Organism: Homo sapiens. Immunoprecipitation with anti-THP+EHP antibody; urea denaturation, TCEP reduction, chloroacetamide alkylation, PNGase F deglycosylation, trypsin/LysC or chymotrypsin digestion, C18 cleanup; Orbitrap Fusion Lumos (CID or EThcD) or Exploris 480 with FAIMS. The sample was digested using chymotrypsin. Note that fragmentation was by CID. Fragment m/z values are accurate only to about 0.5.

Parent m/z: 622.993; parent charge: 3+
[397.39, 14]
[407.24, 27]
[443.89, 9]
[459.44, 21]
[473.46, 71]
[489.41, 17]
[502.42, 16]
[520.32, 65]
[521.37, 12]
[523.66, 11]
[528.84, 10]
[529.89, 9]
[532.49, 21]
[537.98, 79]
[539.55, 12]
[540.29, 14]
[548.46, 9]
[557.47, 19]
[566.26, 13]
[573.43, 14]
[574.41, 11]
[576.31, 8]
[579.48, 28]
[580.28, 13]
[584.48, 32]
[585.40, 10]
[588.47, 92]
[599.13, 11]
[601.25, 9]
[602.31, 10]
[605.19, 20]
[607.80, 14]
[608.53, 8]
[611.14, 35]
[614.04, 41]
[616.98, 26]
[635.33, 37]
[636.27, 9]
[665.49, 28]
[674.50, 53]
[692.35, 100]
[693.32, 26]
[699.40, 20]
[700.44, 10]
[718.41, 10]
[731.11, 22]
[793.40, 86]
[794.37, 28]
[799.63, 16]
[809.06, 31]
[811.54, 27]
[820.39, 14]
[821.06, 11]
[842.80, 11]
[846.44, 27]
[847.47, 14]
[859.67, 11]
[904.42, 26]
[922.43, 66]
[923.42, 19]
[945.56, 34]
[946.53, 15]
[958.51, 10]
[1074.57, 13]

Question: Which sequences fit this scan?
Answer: VKKLDDFVETGDIRTM
Reliability: high
Lower-ranked matches: none in contention

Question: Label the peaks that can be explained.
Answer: 397.39 [y7^2], 407.24 [y3], 473.46 [b8^2], 520.32 [y4], 521.37 [y4 M+1], 537.98 [b9^2], 584.48 [b5], 585.40 [b5 M+1], 588.47 [b10^2], 635.33 [y5], 636.27 [y5 M+1], 674.50 [b12^2], 692.35 [y6], 693.32 [y6 M+1], 699.40 [b6], 700.44 [b6 M+1], 731.11 [b13^2], 793.40 [y7], 794.37 [y7 M+1], 809.06 [b14^2], 820.39 [y14^2], 846.44 [b7], 847.47 [b7 M+1], 859.67 [b15^2], 922.43 [y8], 923.42 [y8 M+1], 945.56 [b8], 946.53 [b8 M+1], 1074.57 [b9]

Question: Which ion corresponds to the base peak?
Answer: Peak m/z 692.35 -> y6: the last 6 residues (GDIRTM), charge 1+.

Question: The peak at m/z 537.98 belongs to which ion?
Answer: m/z 537.98 is labelled b9^2, which refers to the first 9 residues (VKKLDDFVE), charge 2+.